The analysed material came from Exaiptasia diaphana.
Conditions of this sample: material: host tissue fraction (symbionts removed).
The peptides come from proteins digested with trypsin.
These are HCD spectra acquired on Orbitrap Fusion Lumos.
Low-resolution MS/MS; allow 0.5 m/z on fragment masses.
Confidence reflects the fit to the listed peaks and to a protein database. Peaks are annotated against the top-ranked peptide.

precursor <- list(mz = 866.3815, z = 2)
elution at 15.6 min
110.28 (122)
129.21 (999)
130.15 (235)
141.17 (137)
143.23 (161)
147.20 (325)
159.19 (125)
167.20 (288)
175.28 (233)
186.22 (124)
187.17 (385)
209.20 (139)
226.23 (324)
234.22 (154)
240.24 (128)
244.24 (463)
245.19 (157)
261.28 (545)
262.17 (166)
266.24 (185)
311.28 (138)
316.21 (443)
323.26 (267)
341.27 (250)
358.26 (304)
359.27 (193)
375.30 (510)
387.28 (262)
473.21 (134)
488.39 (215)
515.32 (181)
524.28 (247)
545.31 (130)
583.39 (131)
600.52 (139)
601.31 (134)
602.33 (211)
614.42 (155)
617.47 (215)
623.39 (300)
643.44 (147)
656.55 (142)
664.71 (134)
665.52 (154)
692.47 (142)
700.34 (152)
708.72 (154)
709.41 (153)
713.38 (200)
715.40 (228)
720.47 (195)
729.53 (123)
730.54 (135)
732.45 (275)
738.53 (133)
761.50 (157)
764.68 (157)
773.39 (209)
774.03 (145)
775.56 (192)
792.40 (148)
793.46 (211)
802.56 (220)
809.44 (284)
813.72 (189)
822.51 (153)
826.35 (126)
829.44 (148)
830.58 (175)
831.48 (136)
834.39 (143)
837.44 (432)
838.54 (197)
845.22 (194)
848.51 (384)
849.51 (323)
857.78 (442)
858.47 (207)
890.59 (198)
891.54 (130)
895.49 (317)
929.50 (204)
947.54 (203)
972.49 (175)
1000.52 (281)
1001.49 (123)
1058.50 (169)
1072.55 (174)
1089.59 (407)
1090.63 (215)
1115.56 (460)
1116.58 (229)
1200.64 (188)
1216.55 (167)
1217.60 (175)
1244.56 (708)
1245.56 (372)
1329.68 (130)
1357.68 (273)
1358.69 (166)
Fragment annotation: 147.20 = y1 +K, 261.28 = y2 +N, 375.30 = y3 +N, 488.39 = y4 +I, 617.47 = y5 +E, 732.45 = y6 +D, 895.49 = y7 +Y, 1089.59 = y8 +H(cam), 545.31 = y8^2, 1217.60 = y9 +Q, 773.39 = y12^2 +EAQ, 187.17 = b2 +AD, 316.21 = b3 +E, 387.28 = b4 +A, 515.32 = b5 +Q, 643.44 = b6 +Q, 837.44 = b7 +H(cam), 1000.52 = b8 +Y, 1115.56 = b9 +D, 1244.56 = b10 +E, 1357.68 = b11 +I, 129.21 = y1-H2O, 244.24 = y2-NH3, 358.26 = y3-NH3, 715.40 = y6-NH3, 1072.55 = y8-NH3, 1200.64 = y9-NH3, 159.19 = a2, 1329.68 = a11, 857.78 = p-H2O^2, 838.54 = b7 M+1, 1001.49 = b8 M+1, 1090.63 = y8 M+1, 1116.58 = b9 M+1, 1245.56 = b10 M+1, 1358.69 = b11 M+1
What it could be:
1. ADEAQQH(cam)YDEINNK, probability 90%
Bond coverage: 12 of 13
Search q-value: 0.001
From protein: Tropomyosin (A0A913Y901)
Residues: 113-126
Protein's organism: Exaiptasia diaphana
Measured neutral mass: 1730.748 Da